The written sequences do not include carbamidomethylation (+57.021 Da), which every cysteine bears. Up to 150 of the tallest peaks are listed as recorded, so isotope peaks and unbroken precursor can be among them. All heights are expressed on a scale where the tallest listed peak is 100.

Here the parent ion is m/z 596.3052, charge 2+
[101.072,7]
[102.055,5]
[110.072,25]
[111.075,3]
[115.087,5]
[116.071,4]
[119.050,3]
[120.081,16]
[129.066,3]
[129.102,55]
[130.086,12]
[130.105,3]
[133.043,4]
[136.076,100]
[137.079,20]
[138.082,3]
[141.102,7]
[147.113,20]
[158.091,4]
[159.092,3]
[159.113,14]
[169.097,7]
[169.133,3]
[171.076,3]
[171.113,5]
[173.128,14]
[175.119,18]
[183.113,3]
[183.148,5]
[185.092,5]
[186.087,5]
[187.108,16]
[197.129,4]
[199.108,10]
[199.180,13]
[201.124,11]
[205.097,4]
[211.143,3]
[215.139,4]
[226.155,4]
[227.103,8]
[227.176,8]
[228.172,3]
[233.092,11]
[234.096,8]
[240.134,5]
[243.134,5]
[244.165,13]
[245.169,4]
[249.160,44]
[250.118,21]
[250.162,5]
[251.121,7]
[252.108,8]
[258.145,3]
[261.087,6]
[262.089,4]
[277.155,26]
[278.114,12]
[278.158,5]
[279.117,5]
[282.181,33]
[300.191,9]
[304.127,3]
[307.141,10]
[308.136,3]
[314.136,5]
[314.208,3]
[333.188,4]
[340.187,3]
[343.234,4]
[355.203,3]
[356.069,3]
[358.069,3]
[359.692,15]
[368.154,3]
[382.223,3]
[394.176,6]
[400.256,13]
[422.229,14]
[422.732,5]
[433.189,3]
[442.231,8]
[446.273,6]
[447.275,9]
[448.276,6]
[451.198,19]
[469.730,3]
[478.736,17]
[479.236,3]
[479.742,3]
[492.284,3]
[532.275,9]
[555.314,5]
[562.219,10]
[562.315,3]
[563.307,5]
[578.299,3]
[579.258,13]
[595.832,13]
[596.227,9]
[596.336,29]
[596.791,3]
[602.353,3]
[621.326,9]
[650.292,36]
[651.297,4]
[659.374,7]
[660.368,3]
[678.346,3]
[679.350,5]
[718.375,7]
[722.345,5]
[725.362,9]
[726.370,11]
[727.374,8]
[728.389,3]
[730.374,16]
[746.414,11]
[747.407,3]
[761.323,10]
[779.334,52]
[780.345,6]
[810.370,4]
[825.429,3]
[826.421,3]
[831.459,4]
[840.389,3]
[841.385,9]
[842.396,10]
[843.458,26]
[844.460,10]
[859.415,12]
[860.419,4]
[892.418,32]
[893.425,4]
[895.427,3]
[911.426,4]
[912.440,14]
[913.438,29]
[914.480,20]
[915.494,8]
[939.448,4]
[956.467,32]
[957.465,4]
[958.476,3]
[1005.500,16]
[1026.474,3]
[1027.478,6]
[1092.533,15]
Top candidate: VSLLEAQGSCK
Est. probability: 0.99
Lower-ranked matches: n/a
Chemical formula: C49H86N14O18S
Error: -0.6 ppm
Cleavages seen: 10 of 10
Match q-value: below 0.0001
Protein match: Phosphatidylinositol glycan anchor biosynthesis, class G (Pigg, D3Z3Y1)
Protein positions: 641-651
Taxon: Mus musculus
Observed mass: 1190.596 Da
Residues whose order the peaks leave open: none
Marked peaks: 129.102 is y1-H2O; 779.334 is y7; 650.292 is y6; 282.181 is b3-H2O; 892.418 is y8; 147.113 is y1; 451.198 is y4; 1005.500 is y9; 187.108 is b2; 1092.533 is y10; 159.113 is a2; 579.258 is y5; 130.086 is y1-NH3; 761.323 is y7-H2O; 307.141 is y2; 300.191 is b3; 442.231 is internal LEAQ; 169.097 is b2-H2O; 101.072 is imm(Q); 1027.478 is b10-H2O; 394.176 is y3; 102.055 is imm(E); 651.297 is y6 isotope; 893.425 is y8 isotope; 133.043 is imm(C(cam)); 130.105 is y1-H2O isotope; 314.208 is internal SLL; 433.189 is y4-H2O
Probably co-isolated: YLKSEPIPESNEGPVK/3 at m/z 596.31, with 277.155 is b2; 343.234 is y3; 400.256 is y4; 492.284 is b4; 621.326 is b5; 718.375 is b6; 730.374 is y7; 831.459 is b7; 859.415 is y8; 956.467 is y9

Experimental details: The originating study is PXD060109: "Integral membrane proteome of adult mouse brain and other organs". The sample analysed here came from Mus musculus. Sample conditions: genotype: wild type; material: kidney; extract: integral membrane fraction (carbonate-extracted); time: adult. The sample was digested using trypsin.